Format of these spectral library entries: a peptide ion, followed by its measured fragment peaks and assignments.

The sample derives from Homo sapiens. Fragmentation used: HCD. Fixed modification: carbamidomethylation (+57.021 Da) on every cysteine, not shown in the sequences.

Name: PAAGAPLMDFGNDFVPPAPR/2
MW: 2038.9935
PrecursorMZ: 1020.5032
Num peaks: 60
115.087 4
141.103 11 a2
167.118 4 PP-CO internal
169.098 18 b2
175.119 1 y1
183.150 6 PL-CO internal
186.124 4
195.113 9 PP internal
200.104 3 AAG internal
211.145 6 PL internal
212.140 4 a3
226.119 6 GAP internal
238.155 1
240.134 9 b3
243.146 3
252.134 4
255.145 3 y2-NH3
266.150 12 PPA internal
269.161 5 a4
271.141 3 AAGA internal
272.172 8 y2
297.157 18 b4
323.172 6
340.199 20 a5
342.186 1 PLM internal
343.211 1 y3
350.182 1 b5-H2O
352.198 2
368.194 14 b5
380.231 1
381.214 3
437.254 1 a6
440.264 6 y4
457.214 9 PLMD internal
465.249 1 b6
470.243 1
477.282 4
519.307 1
520.290 8 y5-NH3
537.316 100 y5
550.336 1 a7
578.333 2 b7
633.380 1
636.384 5 y6
783.453 12 y7
873.349 1
890.369 3
898.483 2 y8
1012.536 4
1037.426 1
1069.547 13 y10
1136.504 2
1216.610 14 y11
1331.639 8 y12
1462.682 6 y13
1575.762 1 y14
1672.821 17 y15
1674.844 3
1801.860 1
1809.622 1
How sure: 99%